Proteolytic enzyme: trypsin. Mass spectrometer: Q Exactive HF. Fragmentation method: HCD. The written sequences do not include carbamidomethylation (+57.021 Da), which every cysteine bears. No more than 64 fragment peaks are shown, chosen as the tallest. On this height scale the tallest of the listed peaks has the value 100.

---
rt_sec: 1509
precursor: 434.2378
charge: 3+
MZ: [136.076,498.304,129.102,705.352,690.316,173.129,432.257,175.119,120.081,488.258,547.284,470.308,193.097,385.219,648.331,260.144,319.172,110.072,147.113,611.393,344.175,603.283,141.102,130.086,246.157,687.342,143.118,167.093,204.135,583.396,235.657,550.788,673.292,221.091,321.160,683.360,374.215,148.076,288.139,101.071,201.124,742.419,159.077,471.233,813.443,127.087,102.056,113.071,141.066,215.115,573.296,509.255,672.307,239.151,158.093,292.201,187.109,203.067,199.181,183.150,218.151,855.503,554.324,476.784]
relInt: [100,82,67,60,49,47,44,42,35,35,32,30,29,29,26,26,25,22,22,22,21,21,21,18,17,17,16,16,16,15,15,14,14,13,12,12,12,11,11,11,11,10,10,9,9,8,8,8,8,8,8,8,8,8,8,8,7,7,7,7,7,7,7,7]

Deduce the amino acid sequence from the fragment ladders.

Precursor m/z 434.2378, charge 3+, neutral mass 1299.692 Da.

y ladder, read from the C-terminal end, beginning with water plus a proton (19.018):
y1 175.119: +156.101 = R
y2 246.157: +71.038 = A
y3 374.215: +128.058 = Q
y4 488.258: +114.043 = N
y5 603.283: +115.025 = D
y6 690.316: +87.033 = S
Gap between the last y ion and the whole peptide (MH+): 610.38 = a gap of unknown composition

Reading from the N-terminal end, the b series starts at a proton (1.007):
b 385.219: +384.212 = a gap of unknown composition
b 498.304: +113.085 = L/I
b 611.393: +113.089 = L/I
b 813.443: +202.050 = a gap that could be D + S

The steps fix (384.212 Da)LLSDNQAR, where a mass stands for residues that they leave open. L is written for L/I.

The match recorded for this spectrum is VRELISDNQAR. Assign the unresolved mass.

- VRE: calculated 384.212, observed 384.212
Peptide mass: 1299.690 Da (calculated).

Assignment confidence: 99%
Assigned peaks: 101.071 Q immonium; 102.056 E immonium; 120.081 b2-17^2+; 158.093 y1-17; 175.119 y1; 239.151 b2-17; 246.157 y2; 374.215 y3; 385.219 b3; 470.308 a4; 471.233 y4-17; 488.258 y4; 498.304 b4; 583.396 a5; 603.283 y5; 611.393 b5; 672.307 y6-18; 673.292 y6-17; 690.316 y6; 813.443 b7